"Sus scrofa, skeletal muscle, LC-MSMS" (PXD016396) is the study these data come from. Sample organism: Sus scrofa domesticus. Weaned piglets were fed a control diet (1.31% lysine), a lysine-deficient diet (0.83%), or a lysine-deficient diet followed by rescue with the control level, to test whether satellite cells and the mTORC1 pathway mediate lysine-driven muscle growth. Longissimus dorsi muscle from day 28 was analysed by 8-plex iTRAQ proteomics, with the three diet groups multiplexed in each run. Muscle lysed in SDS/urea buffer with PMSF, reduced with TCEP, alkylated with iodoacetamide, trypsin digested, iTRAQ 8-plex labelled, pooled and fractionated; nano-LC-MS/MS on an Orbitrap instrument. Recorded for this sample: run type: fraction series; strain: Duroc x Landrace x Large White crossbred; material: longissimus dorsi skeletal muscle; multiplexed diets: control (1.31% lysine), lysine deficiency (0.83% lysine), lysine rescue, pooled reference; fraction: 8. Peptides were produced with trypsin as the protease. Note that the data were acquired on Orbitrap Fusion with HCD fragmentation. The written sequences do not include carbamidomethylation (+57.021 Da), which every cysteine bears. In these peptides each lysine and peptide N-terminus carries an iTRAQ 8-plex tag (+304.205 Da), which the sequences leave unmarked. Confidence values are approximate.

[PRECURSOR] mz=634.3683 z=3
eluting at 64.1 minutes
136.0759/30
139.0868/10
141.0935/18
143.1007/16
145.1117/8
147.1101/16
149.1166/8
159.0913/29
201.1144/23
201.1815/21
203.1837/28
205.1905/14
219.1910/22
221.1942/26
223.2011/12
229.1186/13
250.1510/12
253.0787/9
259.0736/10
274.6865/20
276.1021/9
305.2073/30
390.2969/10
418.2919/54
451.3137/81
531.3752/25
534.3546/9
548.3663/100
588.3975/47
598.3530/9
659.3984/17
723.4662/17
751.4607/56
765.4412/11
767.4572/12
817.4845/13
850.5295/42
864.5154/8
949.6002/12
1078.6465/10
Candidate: ILGYVVEM[Oxidation]QPK (prob. 99%)
Modified residues: oxidation on M8; Chemical formula: C73[13C]14H145N19[15N]2O23S; Share of listed intensity explained: 62%; Cleavages seen: 9 of 10; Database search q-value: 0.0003; Observed mass: 1900.083 Da; Residues the ladder does not order: M8-Q9
Peak identities: 548.37 = y2; 451.31 = y1; 751.46 = b4; 418.29 = b1; 588.40 = b3; 850.53 = b5; 305.21 = intact tag; 136.08 = imm Y; 531.38 = b2; 274.69 = y2^2; 723.47 = a4; 659.40 = y3-NH3; 229.12 = internal VE; 949.60 = b6; 1078.65 = b7; 390.30 = a1